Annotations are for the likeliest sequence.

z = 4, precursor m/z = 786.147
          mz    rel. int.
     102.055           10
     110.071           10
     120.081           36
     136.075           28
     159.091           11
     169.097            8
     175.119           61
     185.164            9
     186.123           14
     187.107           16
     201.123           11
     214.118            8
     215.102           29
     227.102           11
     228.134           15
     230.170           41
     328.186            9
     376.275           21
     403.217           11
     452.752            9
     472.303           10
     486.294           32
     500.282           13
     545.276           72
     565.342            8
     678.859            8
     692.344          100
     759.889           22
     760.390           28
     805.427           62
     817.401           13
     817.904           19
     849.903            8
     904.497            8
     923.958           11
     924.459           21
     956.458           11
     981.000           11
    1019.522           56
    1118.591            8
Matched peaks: b4 692.344, b3 545.276, b5 805.427, y1 175.119, b7 1019.522, cleaved tag 230.170, immonium F 120.081, y6²⁺ 486.294, internal VD 215.102, immonium Y 136.075, internal VD-CO 187.107, internal IN 228.134, internal NV-CO 186.123, y4 500.282, immonium E 102.055, internal IVD 328.186, b6 904.497, b8 1118.591, internal NV 214.118
Suggested sequence: [TMT6plex]-AEDFIVDVINVDYGM[Oxidation]EDK[TMT6plex]NPIDR
Est. probability: 0.90
Molecular formula: C132[13C]8H219N31[15N]2O46S | Theoretical neutral mass: 3140.5742 Da | Explained intensity: 70% | Backbone bonds with an ion: 9 of 22 | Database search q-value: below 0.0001 | Organism: Mus musculus

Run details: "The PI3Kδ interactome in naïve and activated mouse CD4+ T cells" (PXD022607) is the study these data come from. The sample analysed here came from Mus musculus. Experimental condition: material: CD4+ T cell blasts; extract: streptavidin affinity purification; mixed: p110δ-AviTag vs control pull-down, unstimulated vs TCR-stimulated. The digestion used trypsin. Fragmentation by HCD; spectra measured on Q Exactive Plus.